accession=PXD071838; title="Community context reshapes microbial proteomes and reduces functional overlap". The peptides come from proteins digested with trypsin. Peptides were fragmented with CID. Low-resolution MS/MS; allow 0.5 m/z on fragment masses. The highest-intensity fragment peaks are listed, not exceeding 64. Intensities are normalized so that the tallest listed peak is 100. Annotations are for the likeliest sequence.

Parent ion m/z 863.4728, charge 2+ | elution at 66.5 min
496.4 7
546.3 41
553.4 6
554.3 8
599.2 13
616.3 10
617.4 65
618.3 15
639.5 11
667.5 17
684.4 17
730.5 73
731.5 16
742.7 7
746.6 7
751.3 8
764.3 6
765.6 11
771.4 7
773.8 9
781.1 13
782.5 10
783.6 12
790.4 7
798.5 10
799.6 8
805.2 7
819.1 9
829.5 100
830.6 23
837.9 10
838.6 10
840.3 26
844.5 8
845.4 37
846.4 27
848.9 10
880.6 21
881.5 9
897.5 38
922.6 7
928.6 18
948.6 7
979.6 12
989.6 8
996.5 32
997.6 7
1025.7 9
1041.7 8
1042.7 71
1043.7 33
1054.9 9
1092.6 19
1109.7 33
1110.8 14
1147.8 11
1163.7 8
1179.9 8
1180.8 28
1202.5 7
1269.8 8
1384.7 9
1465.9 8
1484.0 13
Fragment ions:
546.3  y5
617.4  y6
730.5  y7
829.5  y8
928.6  y9
1042.7  y10
1269.8  y12
1384.7  y13
1484.0  y14
742.7  y14^2
684.4  b6
798.5  b7
897.5  b8
996.5  b9
1109.7  b10
1180.8  b11
553.4  b5-H2O
554.3  b5-NH3
667.5  b6-NH3
880.6  b8-NH3
979.6  b9-NH3
1092.6  b10-NH3
1163.7  b11-NH3
618.3  y6 iso1
731.5  y7 iso1
830.6  y8 iso1
881.5  b8-NH3 iso1
997.6  b9 iso1
1043.7  y10 iso1
1110.8  b10 iso1
Proposed peptide: IEVDNINVVIAN[+0.9840]GINK
P(correct): 85%
Close rivals: IEVDNINVVIANGIN[+0.9840]K, 10%
Mods: deamidation on N12
Elemental formula: C75H128N20O26
Precursor error: +0.1 ppm
Bonds covered: 9 of 15
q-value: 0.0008
Protein: YCII-related domain-containing protein (SAMN02745229_00463, A0A1M5T1F7)
Precursor neutral mass: 1724.931 Da
Stretches of unproven order: I1-E2, N5-I6, N12-K16